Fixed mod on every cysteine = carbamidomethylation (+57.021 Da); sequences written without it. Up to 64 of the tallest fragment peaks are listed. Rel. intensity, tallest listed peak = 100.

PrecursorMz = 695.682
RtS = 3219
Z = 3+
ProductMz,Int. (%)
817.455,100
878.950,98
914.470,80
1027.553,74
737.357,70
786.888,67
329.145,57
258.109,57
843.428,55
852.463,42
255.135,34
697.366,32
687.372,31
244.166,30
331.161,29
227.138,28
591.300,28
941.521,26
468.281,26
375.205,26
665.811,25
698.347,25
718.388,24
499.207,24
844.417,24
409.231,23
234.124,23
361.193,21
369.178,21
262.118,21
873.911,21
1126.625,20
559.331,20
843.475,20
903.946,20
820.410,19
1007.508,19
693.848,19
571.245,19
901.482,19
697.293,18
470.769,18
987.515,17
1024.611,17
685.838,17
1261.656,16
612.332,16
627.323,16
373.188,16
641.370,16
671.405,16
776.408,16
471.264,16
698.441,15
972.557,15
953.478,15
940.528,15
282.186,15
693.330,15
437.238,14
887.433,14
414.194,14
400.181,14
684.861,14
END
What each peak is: 244.166 y(2) | 375.205 y(3) | 559.331 y(5) | 987.515 y(9) | 591.300 y(11)^2 | 737.357 y(13)^2 | 786.888 y(14)^2 | 843.428 y(15)^2 | 878.950 y(16)^2 | 914.470 y(17)^2 | 1007.508 y(19)^2 | 258.109 b(3) | 329.145 b(4) | 400.181 b(5) | 612.332 b(7) | 227.138 y(2)-NH3 | 471.264 y(4)-NH3
Possible sequences:
- AGEAAIVYEHGADIEALMPK (confidence 99%)
Theoretical neutral mass: 2084.0248 Da | Intensity explained: 39% | Bond coverage: 11 of 19 | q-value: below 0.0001 | Measured neutral mass: 2084.024 Da

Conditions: The sample material stems from Arabidopsis thaliana. Sample details: extract: IgG bead affinity purification, in-gel tryptic digest. The proteins were cleaved with trypsin. Data were collected on maXis.